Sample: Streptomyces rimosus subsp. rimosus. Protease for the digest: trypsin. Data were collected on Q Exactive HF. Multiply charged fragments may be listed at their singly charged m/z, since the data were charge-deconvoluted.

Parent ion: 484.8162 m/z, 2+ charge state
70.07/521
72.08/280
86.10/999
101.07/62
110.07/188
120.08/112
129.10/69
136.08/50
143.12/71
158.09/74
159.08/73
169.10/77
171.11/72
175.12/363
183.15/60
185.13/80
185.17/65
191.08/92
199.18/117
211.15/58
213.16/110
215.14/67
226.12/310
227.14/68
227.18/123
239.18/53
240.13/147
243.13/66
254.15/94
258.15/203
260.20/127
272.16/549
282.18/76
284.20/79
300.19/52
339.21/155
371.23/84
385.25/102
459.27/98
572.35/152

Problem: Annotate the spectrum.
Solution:
| m/z | ion |
|---|---|
| 175.12 | y1 +R |
| 459.27 | y4 +VGQ |
| 572.35 | y5 +L |
| 171.11 | b2 +GL |
| 284.20 | b3 +L |
| 158.09 | y1-NH3 |
| 143.12 | a2 |
| 72.08 | imm V |
| 86.10 | imm L/I |
| 101.07 | imm Q |

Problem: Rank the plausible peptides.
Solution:
- GLLLLVGQR [0.98]

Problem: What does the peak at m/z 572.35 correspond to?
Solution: The ion at m/z 572.35 is y5, corresponding to the last 5 residues (LVGQR), charge 1+.